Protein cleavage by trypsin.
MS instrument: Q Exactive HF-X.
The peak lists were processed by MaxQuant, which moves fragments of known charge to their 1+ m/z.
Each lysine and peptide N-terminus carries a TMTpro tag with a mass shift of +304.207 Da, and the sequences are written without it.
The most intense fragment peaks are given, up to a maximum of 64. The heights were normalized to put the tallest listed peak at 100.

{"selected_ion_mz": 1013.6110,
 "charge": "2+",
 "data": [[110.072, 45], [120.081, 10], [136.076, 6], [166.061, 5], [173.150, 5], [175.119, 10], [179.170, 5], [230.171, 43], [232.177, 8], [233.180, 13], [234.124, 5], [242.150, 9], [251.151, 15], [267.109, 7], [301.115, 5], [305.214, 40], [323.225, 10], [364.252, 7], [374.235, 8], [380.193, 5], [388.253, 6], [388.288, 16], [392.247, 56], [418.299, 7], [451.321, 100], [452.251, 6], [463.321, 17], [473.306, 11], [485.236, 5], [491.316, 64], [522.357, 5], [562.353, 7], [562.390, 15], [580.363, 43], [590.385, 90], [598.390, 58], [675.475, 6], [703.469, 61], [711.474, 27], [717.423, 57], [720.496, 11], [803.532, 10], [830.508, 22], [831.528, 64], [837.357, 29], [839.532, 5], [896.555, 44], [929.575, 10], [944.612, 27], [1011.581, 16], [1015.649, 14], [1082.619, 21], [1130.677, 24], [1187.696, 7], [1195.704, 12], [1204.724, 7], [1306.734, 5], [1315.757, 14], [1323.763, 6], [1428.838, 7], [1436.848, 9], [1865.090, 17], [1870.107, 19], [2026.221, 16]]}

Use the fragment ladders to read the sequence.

A neutral mass of 2025.207 Da follows from the precursor at m/z 1013.6110 with charge 2+.

The y ions, taken from the C-terminus, build up from water plus a proton (19.018):
y1 451.321: +432.303 = K(+304.21)
y2 598.390: +147.069 = F
y3 711.474: +113.084 = L/I
y4 839.532: +128.058 = Q
y5 896.555: +57.023 = G
y6 1011.581: +115.026 = D
y7 1082.619: +71.038 = A
y8 1195.704: +113.085 = L/I
y9 1323.763: +128.059 = Q
y10 1436.848: +113.085 = L/I
Last y -> MH+ (whole peptide): 589.37 = a gap (could be E + R, or V + W, after taking off the terminal +304.21, in either order)

b series, N-terminal residue first, counted from a proton (1.007):
b1 392.247: +391.240 = S with the terminal +304.21
b2 491.316: +99.069 = V
b3 590.385: +99.069 = V
b4 703.469: +113.084 = L/I
b5 831.528: +128.059 = Q
b6 944.612: +113.084 = L/I
b7 1015.649: +71.037 = A
b8 1130.677: +115.028 = D
b9 1187.696: +57.019 = G
b10 1315.757: +128.061 = Q
b11 1428.838: +113.081 = L/I
Whole peptide (MH+, less water) minus the last b ion: 579.37 = a gap (could be F + K(+304.21), in either order)

Peptide: SVVLQLADGQIFK | calculated mass: 2025.212 Da. The masses do not tell L from I, so that choice is not read from the ladders.

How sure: high, 99%
What each peak is: Imm-F 120.081 | LQ internal 242.150 | DGQ internal 301.115 | whole tag 305.214 | a1 364.252 | b1 392.247 | y1 451.321 | a2 463.321 | b2-H2O 473.306 | b2 491.316 | a3 562.390 | b3 590.385 | y2 598.390 | a4 675.475 | b4 703.469 | y3 711.474 | a5 803.532 | b5 831.528 | y4 839.532 | y5 896.555 | b6 944.612 | y6 1011.581 | b7 1015.649 | y7 1082.619 | b8 1130.677 | b9 1187.696 | y8 1195.704 | y9-NH3 1306.734 | b10 1315.757 | y9 1323.763 | b11 1428.838 | y10 1436.848 | p 2026.221